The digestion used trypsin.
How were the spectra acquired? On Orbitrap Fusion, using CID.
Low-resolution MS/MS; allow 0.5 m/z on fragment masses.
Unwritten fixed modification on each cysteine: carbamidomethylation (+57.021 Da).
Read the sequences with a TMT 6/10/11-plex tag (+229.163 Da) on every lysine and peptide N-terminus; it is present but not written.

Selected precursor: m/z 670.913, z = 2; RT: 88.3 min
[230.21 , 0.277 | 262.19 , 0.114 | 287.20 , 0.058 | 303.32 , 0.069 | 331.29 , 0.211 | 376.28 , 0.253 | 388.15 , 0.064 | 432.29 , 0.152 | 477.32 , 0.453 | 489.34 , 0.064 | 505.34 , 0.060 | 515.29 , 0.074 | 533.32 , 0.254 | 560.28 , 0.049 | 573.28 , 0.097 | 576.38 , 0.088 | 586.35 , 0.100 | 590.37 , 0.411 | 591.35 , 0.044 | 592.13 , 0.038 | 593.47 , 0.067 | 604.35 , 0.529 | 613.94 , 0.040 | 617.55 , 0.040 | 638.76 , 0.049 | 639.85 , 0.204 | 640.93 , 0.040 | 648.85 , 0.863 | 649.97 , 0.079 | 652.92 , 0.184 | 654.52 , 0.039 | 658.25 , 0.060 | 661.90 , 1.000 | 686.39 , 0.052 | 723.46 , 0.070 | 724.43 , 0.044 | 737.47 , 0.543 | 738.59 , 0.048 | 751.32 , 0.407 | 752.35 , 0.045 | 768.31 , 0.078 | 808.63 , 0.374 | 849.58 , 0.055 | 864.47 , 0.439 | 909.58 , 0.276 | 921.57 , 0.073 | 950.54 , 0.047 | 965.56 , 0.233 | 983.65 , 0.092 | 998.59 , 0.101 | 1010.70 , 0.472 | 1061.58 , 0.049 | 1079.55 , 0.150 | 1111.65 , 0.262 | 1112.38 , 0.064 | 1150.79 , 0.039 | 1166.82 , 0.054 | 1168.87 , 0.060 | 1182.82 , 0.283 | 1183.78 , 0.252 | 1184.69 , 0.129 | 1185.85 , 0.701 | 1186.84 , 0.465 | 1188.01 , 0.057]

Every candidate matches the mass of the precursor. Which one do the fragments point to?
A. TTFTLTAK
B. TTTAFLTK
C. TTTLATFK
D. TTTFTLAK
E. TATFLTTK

B, that is, TTTAFLTK. b and y ions matched: 8 for A, 15 for B, 9 for C, 11 for D and 8 for E.

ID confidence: very strong, 99%
Labelled peaks: a1+ (303.32) | b1+ (331.29) | y1+ (376.28) | b2+ (432.29) | y2+ (477.32) | a3+ (505.34) | b3-H2O+ (515.29) | b3+ (533.32) | a4+ (576.38) | b4-H2O+ (586.35) | y3+ (590.37) | y3+ isotope (591.35) | b4+ (604.35) | p-H2O++ (661.90) | a5+ (723.46) | y4+ (737.47) | y4+ isotope (738.59) | b5+ (751.32) | b5+ isotope (752.35) | y5+ (808.63) | b6+ (864.47) | y6+ (909.58) | b7+ (965.56) | y7+ (1010.70)